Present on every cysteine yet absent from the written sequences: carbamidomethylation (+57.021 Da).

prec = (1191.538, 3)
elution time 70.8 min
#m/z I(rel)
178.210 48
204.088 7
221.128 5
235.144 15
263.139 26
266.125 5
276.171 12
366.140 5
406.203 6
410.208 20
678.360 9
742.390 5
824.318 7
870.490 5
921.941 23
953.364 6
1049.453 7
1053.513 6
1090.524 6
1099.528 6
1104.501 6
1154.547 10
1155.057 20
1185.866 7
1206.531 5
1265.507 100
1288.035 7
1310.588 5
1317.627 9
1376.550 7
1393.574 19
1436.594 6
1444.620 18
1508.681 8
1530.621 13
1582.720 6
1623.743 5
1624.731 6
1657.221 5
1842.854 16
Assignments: 406.203: y4, 824.318: y7, 953.364: y8, 1265.507: y11, 1393.574: y12, 1530.621: y13, 1288.035: y20^2+, 1444.620: y23^2+, 1508.681: y24^2+, 263.139: b2, 410.208: b3, 742.390: b6, 870.490: b7, 1090.524: b16^2+, 1154.547: b17^2+, 1376.550: y12-NH3, 235.144: a2, 1185.866: parent-NH3^3+, 266.125: int QH, 276.171: int FK, 1155.057: b17^2+ 13C
Proposed sequence: VYFFKGKQYWEYQFQHQPSQEECEGSSR
Certainty: 0.90
PTMs: only the fixed ones
Chemical formula: C162H222N42O49S
Calculated monoisotopic mass: 3571.5892 Da
Matched intensity: 64%
Bonds covered: 13 of 27
Species: Macaca mulatta
Precursor neutral mass: 3571.592 Da
Stretches of unproven order: V1-Y2, Y9-Q15, P18-Q20, E22-E24, G25-R28

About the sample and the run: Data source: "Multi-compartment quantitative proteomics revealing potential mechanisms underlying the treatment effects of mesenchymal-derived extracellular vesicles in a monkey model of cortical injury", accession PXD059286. The material is from Macaca mulatta. Aged female rhesus monkeys received a cortical injury to the hand area of primary motor cortex and were given intravenous vehicle (PBS) or mesenchymal stromal cell-derived extracellular vesicles; brain tissue, CSF and plasma proteomes were profiled over time. These runs are depleted plasma collected 14 days after injury, before the second infusion, from six monkeys. Sample conditions: material: depleted plasma; health: cortical injury of primary motor cortex; time: 14 days after injury (before second infusion). Proteins were proteolysed with trypsin. The mass spectrometer used was Orbitrap Fusion Lumos, with HCD as the fragmentation method.